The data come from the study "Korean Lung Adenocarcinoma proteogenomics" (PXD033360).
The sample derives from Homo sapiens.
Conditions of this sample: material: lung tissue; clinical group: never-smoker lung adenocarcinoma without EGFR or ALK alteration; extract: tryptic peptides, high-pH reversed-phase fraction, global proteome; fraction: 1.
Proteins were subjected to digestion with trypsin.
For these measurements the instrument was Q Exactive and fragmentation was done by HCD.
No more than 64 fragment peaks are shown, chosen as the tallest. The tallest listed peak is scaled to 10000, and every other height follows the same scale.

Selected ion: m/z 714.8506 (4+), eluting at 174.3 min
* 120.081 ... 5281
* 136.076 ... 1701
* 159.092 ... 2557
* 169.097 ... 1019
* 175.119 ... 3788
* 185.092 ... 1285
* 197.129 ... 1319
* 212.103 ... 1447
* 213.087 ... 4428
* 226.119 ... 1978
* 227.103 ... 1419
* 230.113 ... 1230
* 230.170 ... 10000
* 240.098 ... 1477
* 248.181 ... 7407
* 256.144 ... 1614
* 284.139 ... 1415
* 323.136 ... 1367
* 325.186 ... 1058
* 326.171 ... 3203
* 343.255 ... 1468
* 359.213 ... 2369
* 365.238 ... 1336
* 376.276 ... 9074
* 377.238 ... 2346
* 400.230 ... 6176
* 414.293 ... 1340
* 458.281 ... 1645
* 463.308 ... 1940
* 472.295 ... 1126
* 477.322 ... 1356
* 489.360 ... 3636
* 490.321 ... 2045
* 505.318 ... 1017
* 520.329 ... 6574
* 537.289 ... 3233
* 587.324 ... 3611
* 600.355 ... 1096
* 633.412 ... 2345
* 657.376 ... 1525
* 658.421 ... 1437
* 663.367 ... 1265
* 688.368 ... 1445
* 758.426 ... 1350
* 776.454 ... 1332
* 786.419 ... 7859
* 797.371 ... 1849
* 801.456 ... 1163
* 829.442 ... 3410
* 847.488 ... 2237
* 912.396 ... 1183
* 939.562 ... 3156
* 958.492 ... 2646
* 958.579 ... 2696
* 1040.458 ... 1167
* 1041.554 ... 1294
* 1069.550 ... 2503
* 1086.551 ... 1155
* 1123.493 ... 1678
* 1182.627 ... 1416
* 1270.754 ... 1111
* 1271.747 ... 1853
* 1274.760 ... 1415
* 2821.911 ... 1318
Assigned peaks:
m/z 230.170: whole tag
m/z 400.230: y3
m/z 175.119: y1
m/z 587.324: b3
m/z 829.442: b5
m/z 537.289: y4
m/z 958.492: b6
m/z 359.213: b1
m/z 797.371: y6
m/z 1123.493: y9-64
m/z 458.281: b2
m/z 912.396: y7
m/z 1040.458: y8
m/z 801.456: a5
m/z 1086.551: b7
Candidate sequences:
1) [+229.1629]-EVEELEQLTQQLM[+15.9949]QDMEHPQR (0.99)
Modifications: a TMT 6/10/11-plex tag on the N-terminus and oxidation on M13 | Matched intensity: 28% | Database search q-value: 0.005 | Measured neutral mass: 2855.373 Da | Residues whose order the peaks leave open: E4-L5, L8-M13, M16-E17, P19-Q20